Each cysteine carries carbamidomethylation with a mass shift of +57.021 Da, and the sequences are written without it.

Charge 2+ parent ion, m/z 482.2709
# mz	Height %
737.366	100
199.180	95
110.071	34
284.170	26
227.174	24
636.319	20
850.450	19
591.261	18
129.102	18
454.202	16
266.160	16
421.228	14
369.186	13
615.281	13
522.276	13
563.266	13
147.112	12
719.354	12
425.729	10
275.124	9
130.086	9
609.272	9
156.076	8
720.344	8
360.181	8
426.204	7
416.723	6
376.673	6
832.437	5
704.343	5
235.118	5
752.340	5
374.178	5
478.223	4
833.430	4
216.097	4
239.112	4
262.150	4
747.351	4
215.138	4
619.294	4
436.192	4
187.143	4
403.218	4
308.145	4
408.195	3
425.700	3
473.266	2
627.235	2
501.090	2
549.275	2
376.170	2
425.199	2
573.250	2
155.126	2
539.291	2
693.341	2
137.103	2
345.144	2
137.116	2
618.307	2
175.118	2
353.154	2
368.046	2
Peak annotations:
| m/z | ion |
|---|---|
| 147.112 | y1 +K |
| 284.170 | y2 +H |
| 421.228 | y3 +H |
| 522.276 | y4 +T |
| 636.319 | y5 +N |
| 737.366 | y6 +T |
| 369.186 | y6^2 |
| 850.450 | y7 +L |
| 425.729 | y7^2 |
| 227.174 | b2 +LL |
| 129.102 | y1-H2O |
| 130.086 | y1-NH3 |
| 266.160 | y2-H2O |
| 403.218 | y3-H2O |
| 618.307 | y5-H2O |
| 619.294 | y5-NH3 |
| 719.354 | y6-H2O |
| 720.344 | y6-NH3 |
| 360.181 | y6-H2O^2 |
| 832.437 | y7-H2O |
| 833.430 | y7-NH3 |
| 416.723 | y7-H2O^2 |
| 199.180 | a2 |
| 473.266 | precursor-H2O^2 |
| 187.143 | int LT-CO |
| 215.138 | int LT |
| 216.097 | int TN |
| 239.112 | int TH |
| 275.124 | int HH |
| 353.154 | int NTH |
| 376.170 | int THH |
| 454.202 | int TNTH |
| 110.071 | Imm-H |
Interpretation: LLTNTHHK (confidence 99%)
Mods: none
Chemical formula: C42H70N14O12
Bonds covered: 7 of 7
Organism: Homo sapiens
Order not shown by the fragments: none

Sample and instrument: The biological source of the sample is Homo sapiens. Experimental condition: strain: HEK293; material: cells; extract: total proteome; method: SILAC labelling; fraction: 10. Enzyme: trypsin. For these spectra the fragmentation method was HCD.